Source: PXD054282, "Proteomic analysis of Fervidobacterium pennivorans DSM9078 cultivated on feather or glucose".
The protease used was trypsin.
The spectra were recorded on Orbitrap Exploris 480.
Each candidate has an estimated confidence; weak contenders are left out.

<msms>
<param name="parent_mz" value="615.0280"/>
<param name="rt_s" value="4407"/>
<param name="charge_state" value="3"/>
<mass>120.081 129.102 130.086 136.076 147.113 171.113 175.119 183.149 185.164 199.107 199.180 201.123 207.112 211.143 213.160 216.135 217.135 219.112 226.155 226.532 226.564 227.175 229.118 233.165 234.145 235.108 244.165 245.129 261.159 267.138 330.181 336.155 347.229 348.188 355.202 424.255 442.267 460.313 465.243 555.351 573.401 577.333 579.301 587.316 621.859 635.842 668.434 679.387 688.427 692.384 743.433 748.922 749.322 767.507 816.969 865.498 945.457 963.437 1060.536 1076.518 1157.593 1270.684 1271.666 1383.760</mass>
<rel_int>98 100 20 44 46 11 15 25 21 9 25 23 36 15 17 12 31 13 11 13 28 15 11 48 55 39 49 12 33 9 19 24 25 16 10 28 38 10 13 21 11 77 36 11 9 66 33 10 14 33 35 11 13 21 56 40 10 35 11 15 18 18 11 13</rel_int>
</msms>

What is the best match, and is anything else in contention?
IPFKDRDVALDIILSK - near certain

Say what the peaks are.
129.102: y1-H2O; 120.081: imm(F); 577.333: y15 3+; 635.842: b11 2+; 816.969: y14 2+; 234.145: y2; 147.113: y1; 865.498: y15 2+; 743.433: y13 2+; 692.384: b12 2+; 347.229: y3; 183.149: a2; 130.086: y1-NH3; 1270.684: b11; 211.143: b2; 688.427: y6; 1383.760: b12; 216.135: y2-H2O; 748.922: b13 2+; 573.401: y5; 679.387: y12 2+; 460.313: y4